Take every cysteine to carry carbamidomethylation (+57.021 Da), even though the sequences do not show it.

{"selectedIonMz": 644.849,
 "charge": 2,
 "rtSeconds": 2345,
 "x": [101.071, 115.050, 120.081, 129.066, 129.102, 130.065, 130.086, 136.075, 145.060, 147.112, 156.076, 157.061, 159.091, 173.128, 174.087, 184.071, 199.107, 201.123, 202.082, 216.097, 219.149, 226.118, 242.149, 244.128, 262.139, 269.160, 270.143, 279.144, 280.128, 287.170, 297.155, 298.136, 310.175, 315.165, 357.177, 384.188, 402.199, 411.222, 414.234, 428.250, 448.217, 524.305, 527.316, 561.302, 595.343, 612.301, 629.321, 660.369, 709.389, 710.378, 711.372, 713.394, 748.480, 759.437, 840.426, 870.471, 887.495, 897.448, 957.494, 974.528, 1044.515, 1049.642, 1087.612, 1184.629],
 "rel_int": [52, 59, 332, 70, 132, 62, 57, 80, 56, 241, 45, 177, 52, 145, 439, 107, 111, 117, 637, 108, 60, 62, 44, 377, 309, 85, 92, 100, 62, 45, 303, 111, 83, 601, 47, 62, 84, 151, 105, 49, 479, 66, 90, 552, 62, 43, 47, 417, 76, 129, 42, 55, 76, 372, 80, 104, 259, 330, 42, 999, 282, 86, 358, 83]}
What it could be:
1. NSLSQVVLWDK: firm
Modified residues: none
Molecular formula: C58H93N15O18
Explained intensity: 72%
Bonds covered: 9 of 10
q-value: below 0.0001
Protein: Signal peptidase complex subunit 3 (NEZAVI_LOCUS10183, A0A9P0HFJ0)
Residues: 98-108
Species: Nezara viridula
Explained peaks: y8 = 974.528 | b2 = 202.082 | b3 = 315.165 | y4 = 561.302 | y3 = 448.217 | a2 = 174.087 | y5 = 660.369 | y2-H2O = 244.128 | y6 = 759.437 | y9 = 1087.612 | y2 = 262.139 | b3-H2O = 297.155 | y7 = 887.495 | y1 = 147.112 | internal-SL-CO = 173.128 | y1-H2O = 129.102 | b7-H2O = 710.378 | internal-SL = 201.123 | b3-NH3 = 298.136 | internal-SQ = 216.097 | b2-H2O = 184.071 | internal-SQVV = 414.234 | y7-NH3 = 870.471 | b4 = 402.199 | b4-H2O = 384.188 | y1-NH3 = 130.086 | immonium W = 159.091 | immonium Q = 101.071 | internal-LSQV = 428.250 | b6 = 629.321 | a3 = 287.170 | b6-NH3 = 612.301 | b7-NH3 = 711.372 | y8-NH3 = 957.494
Probably co-isolated: SGVFGMNALTYK [z=2] - b2 = 145.060 | y2 = 310.175 | y3 = 411.222 | y4 = 524.305 | y5 = 595.343 | y6 = 709.389 | y7 = 840.426 | y8 = 897.448 | y9 = 1044.515

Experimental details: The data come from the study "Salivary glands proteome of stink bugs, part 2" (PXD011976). The sample material stems from Nezara viridula. Experimental condition: material: salivary glands; sex and stage: mature female; extract: soluble protein extract, trypsin digest. Enzyme: trypsin. Note that the instrument was Q Exactive Plus.